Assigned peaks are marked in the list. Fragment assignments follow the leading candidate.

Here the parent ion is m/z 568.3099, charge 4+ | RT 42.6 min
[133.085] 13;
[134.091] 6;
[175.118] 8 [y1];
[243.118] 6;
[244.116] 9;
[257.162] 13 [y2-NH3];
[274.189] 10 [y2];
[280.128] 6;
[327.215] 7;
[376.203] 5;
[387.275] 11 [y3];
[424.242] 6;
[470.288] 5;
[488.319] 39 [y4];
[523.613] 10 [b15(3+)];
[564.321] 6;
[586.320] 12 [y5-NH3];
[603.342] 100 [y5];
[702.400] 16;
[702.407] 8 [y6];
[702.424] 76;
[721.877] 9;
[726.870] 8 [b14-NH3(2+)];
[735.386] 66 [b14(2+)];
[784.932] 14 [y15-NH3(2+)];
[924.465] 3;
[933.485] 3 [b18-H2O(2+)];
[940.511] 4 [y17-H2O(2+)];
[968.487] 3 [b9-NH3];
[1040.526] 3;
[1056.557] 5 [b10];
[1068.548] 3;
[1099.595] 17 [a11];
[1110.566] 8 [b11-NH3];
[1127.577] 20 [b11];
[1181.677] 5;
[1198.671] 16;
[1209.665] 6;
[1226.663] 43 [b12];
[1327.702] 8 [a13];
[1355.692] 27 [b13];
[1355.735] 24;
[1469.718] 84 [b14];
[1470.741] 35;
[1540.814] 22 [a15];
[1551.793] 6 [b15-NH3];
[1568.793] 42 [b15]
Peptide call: LGSDRRQATAAVENVVDTIVR (prob. 0.99)
Formula: C94H164N32O33; Calculated monoisotopic mass: 2269.2139 Da; Explained intensity: 69%; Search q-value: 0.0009; Protein: DNA-binding protein HupB (hupB, P9WMK7); Location: 16-36; Protein's organism: Mycobacterium tuberculosis; Measured neutral mass: 2269.210 Da

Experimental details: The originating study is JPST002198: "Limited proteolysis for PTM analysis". The sample was digested using trypsin. Instrument: TripleTOF 5600.